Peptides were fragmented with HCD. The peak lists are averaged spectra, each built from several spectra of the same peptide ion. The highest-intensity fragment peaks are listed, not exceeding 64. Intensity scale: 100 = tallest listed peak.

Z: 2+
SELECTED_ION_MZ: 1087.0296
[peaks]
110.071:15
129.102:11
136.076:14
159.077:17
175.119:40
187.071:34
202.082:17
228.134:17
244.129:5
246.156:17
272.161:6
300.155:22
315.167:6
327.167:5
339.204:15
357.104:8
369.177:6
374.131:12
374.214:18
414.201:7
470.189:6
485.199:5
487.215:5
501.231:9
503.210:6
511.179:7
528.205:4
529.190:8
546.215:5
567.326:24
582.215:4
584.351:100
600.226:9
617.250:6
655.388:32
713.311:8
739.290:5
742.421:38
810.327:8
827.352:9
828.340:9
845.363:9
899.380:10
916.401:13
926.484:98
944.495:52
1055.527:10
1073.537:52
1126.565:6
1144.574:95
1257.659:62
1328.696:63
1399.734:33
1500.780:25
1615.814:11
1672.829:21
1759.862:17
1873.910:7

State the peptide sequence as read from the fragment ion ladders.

From precursor m/z 1087.0296 and charge 2+, the neutral mass comes to 2172.045 Da.

Series: y; read from: C-terminus; start: water plus a proton (19.018):
y1 175.119: +156.101 = R
y2 246.156: +71.037 = A
y3 374.214: +128.058 = Q
y5 584.351: +210.137 = a gap, perhaps L/I + P
y6 655.388: +71.037 = A
y7 742.421: +87.033 = S
y 944.495: +202.074 = a gap, perhaps A + M, or C + V, or D + S
y 1073.537: +129.042 = E
y 1144.574: +71.037 = A
y 1257.659: +113.085 = L/I
y 1328.696: +71.037 = A
y 1399.734: +71.038 = A
y 1500.780: +101.046 = T
y 1615.814: +115.034 = D
y 1672.829: +57.015 = G
y 1759.862: +87.033 = S
y 1873.910: +114.048 = N
Difference between MH+ and the last y ion: 299.14 = a gap, not read here

The b-ion series, read from the N-terminus, with a start of 1.007 (one proton):
b 187.071: +186.064 = a gap, perhaps W, or A + D, or E + G
b 300.155: +113.084 = L/I
b 414.201: +114.046 = N
b 501.231: +87.030 = S
b 845.363: +344.132 = a gap, not read here
b 916.401: +71.038 = A

From these steps alone: [186.064 Da]LNSGDTAALAE[202.074 Da]SA[210.137 Da]QAR. Mass does not tell L from I, so L stands for either.

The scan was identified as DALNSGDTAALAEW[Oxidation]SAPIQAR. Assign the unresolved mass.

186.064 = DA (calculated 186.064)
202.074 = W[Oxidation] (calculated 202.074)
210.137 = PI (calculated 210.137)
Whole peptide: calculated 2172.045 Da, measured 2172.045.

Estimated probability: 99%
Labelled peaks:
y(5): 584.351
y(8)-H2O: 926.484
y(10): 1144.574
y(12): 1328.696
y(11): 1257.659
y(8): 944.495
y(9): 1073.537
y(1): 175.119
y(7): 742.421
b(2): 187.071
y(13): 1399.734
y(6): 655.388
y(14): 1500.780
y(5)-NH3: 567.326
b(3): 300.155
y(16): 1672.829
y(3): 374.214
LN internal: 228.134
y(2): 246.156
y(17): 1759.862
NS internal: 202.082
a(2): 159.077
PIQ internal: 339.204
b(10): 916.401
NSGD internal: 374.131
y(15): 1615.814
b(10)-NH3: 899.380
y(9)-H2O: 1055.527
b(9)-NH3: 828.340
b(9): 845.363
b(9)-H2O: 827.352
b(5): 501.231
b(4): 414.201
y(18): 1873.910
y(10)-H2O: 1126.565
LNS internal: 315.167
a(3): 272.161
TAA internal: 244.129